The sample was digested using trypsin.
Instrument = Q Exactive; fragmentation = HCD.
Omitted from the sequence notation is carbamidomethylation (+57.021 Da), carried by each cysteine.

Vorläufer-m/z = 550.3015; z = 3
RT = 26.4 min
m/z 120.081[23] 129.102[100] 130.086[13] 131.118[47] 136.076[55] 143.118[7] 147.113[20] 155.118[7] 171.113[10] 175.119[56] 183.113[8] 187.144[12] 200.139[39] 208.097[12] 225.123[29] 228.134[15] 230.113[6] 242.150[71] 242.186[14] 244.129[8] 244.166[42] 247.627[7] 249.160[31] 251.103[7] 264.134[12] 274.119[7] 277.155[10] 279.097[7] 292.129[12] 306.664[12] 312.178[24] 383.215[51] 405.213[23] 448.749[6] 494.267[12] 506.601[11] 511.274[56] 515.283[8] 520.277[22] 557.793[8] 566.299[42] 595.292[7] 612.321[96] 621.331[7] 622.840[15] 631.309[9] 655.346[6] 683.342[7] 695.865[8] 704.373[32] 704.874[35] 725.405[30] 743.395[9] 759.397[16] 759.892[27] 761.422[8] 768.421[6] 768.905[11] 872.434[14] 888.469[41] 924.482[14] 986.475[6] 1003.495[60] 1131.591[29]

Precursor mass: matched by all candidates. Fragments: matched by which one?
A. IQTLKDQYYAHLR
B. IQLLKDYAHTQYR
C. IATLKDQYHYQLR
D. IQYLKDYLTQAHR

IQYLKDYLTQAHR (D).

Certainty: confident, 99%
Assignments: 136.076 [Y immonium], 175.119 [y1+], 225.123 [b2-NH3+], 230.113 [internal TQ], 242.150 [b2+], 242.186 [internal LK], 244.129 [internal KD], 247.627 [y4-NH3++], 249.160 [internal YL-CO], 251.103 [internal DY-CO], 264.134 [internal QY-CO], 277.155 [internal YL], 279.097 [internal DY], 292.129 [internal QY], 306.664 [y5++], 312.178 [y2+], 383.215 [y3+], 405.213 [b3+], 511.274 [y4+], 520.277 [internal YLKD], 566.299 [y9++], 595.292 [y5-NH3+], 612.321 [y5+], 622.840 [y10++], 695.865 [y11-NH3++], 704.373 [y11++], 704.874 [y11++ isotope], 725.405 [y6+], 759.397 [y12-H2O++], 759.892 [y12-NH3++], 761.422 [b6+], 888.469 [y7+], 924.482 [b7+], 986.475 [y8-NH3+], 1003.495 [y8+], 1131.591 [y9+]